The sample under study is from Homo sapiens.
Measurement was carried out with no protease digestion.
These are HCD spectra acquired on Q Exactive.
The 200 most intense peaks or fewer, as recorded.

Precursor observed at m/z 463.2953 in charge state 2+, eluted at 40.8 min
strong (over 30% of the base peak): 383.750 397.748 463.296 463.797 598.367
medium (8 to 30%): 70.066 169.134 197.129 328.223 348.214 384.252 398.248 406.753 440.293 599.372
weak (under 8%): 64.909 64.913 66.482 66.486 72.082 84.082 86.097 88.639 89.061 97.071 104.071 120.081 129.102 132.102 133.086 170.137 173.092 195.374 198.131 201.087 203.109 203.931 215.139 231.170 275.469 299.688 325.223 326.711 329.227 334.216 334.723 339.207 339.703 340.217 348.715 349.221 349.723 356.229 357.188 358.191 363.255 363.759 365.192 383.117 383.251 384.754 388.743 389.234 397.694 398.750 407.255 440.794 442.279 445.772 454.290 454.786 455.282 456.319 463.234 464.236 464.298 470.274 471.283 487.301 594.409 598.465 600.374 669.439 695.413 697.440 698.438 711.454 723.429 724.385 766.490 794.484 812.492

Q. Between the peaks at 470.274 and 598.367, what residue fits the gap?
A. Delta = 128.093; match: lysine (K) (residue mass 128.095).

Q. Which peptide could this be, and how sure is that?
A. AERIKPVL
Assignment confidence: very strong

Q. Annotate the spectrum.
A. imm P (70.066) | imm V (72.082) | imm K-NH3 (84.082) | imm L/I (86.097) | y1 (132.102) | internal PV-CO (169.134) | internal PV-CO M+1 (170.137) | a2 (173.092) | internal PV (197.129) | internal PV M+1 (198.131) | b2 (201.087) | y2 (231.170) | b5^2+ (299.688) | internal KPV (325.223) | y3 (328.223) | y3 M+1 (329.227) | b6-H2O^2+ (339.207) | b6-NH3^2+ (339.703) | b6^2+ (348.214) | b6^2+ M+1 (348.715) | b3 (357.188) | b3 M+1 (358.191) | y6^2+ (363.255) | y6^2+ M+1 (363.759) | b7-H2O^2+ (388.743) | b7-NH3^2+ (389.234) | b7^2+ (397.748) | b7^2+ M+1 (398.248) | b7^2+ M+2 (398.750) | a4 (442.279) | precursor-H2O^2+ (454.290) | precursor-NH3^2+ (454.786) | y4 (456.319) | precursor^2+ (463.296) | precursor^2+ M+1 (463.797) | precursor^2+ M+2 (464.298) | b4 (470.274) | b5 (598.367) | b5 M+1 (599.372) | b5 M+2 (600.374) | a7 (766.490) | b7 (794.484)

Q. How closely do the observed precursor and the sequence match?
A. +0.4 ppm, based on a calculated m/z of 463.2951.

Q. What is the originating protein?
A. Elongation factor 2 (EEF2, P13639), residues 148 to 155.